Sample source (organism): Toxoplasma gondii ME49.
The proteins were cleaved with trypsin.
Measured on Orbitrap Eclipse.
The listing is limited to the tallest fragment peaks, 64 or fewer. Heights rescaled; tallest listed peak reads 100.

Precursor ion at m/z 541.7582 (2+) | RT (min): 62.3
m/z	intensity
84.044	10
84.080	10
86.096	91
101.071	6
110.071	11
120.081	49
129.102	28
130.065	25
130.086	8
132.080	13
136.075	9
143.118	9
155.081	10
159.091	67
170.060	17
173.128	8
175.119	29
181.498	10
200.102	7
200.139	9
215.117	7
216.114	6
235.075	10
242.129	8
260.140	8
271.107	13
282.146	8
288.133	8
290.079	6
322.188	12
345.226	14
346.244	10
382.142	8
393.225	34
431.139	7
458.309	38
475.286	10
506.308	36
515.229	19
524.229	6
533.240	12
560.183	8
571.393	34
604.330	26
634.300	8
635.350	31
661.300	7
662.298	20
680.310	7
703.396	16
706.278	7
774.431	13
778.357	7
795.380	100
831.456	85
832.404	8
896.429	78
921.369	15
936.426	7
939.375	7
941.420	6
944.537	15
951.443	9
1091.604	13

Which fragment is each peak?
175.119: y1; 322.188: y2; 393.225: y3; 506.308: y4; 635.350: y5; 795.380: y6; 896.429: y7; 288.133: b2; 778.357: y6-NH3; 260.140: a2; 533.240: prec-NH3++; 290.079: int(C(+57.02)E); 84.044: imm(E-H2O); 86.096: imm(L/I); 120.081: imm(F); 159.091: imm(W)

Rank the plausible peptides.
  WTC(+57.02)ELAFR 99%

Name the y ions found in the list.
y1, y2, y3, y4, y5, y6 and y7.

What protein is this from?
Coatomer subunit beta (Q9U4N3), residues 943 to 950 (shared; other genes: 1).